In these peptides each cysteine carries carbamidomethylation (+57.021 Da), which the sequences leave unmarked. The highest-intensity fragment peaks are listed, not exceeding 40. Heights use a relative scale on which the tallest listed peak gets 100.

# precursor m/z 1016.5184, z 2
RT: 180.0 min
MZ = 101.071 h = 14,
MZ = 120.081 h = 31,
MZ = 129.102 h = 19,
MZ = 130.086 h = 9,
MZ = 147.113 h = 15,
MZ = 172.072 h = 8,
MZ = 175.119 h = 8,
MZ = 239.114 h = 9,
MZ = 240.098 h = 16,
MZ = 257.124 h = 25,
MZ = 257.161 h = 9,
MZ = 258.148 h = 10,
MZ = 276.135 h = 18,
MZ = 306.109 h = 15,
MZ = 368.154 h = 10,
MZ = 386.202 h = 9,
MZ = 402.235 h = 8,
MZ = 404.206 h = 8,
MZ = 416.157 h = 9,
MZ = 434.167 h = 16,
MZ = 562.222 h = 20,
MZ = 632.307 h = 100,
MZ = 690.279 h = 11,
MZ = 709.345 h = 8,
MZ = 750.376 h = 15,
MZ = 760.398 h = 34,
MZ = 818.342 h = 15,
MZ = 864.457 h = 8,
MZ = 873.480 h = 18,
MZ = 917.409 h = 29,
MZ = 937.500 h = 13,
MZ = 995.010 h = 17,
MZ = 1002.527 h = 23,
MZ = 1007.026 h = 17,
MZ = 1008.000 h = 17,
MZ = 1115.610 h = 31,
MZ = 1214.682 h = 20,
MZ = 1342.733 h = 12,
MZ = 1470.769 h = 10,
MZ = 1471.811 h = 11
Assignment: (+43.01)-DFQQQQVLELKPMEQK
Confidence in the match: secure
Modified residues: carbamylation on the N-terminus
Chemical formula: C88H142N24O29S
Calculated monoisotopic mass: 2031.0095 Da
Cleavages seen: 12 of 15
Organism: Homo sapiens
Measured neutral mass: 2031.022 Da
Labelled peaks:
101.07 imm. Q
120.08 imm. F
129.10 y1-H2O
130.09 y1-NH3
147.11 y1
257.12 int. QQ
257.16 y2-H2O
258.15 y2-NH3
276.14 int. FQ
306.11 b2
386.20 y3-H2O
416.16 b3-H2O
434.17 b3
562.22 b4
632.31 y5
690.28 b5
760.40 y6
818.34 b6
873.48 y7
917.41 b7
937.50 y15^2+
1002.53 y8
1008.00 prec-NH3^2+
1115.61 y9
1214.68 y10
1342.73 y11

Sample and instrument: The sample was taken from Homo sapiens. Recorded for this sample: material: cell line; strain: SNU119. Proteins were proteolysed with trypsin. Acquired with HCD fragmentation.